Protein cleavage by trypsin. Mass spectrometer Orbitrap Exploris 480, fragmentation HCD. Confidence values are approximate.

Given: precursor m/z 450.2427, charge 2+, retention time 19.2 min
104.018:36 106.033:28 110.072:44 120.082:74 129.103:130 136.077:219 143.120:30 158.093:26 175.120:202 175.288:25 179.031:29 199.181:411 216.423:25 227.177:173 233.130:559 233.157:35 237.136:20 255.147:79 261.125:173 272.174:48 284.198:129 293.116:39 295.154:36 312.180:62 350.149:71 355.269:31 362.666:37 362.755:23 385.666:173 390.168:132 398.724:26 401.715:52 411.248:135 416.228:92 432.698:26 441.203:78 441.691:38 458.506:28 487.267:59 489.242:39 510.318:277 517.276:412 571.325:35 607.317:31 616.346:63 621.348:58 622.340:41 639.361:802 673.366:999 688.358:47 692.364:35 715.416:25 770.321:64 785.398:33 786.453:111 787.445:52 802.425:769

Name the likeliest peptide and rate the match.
PYEVVHR (prob. 99%)

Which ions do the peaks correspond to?
175.120 y1 +R, 312.180 y2 +H, 411.248 y3 +V, 510.318 y4 +V, 639.361 y5 +E, 802.425 y6 +Y, 401.715 y6++, 261.125 b2 +PY, 390.168 b3 +E, 489.242 b4 +V, 158.093 y1-NH3, 295.154 y2-NH3, 621.348 y5-H2O, 622.340 y5-NH3, 785.398 y6-NH3, 233.130 a2, 237.136 internal-VH, 293.116 internal-YE, 110.072 imm. H, 136.077 imm. Y

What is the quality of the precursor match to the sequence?
Taking 450.2403 as the calculated m/z, the error equals +5.3 ppm.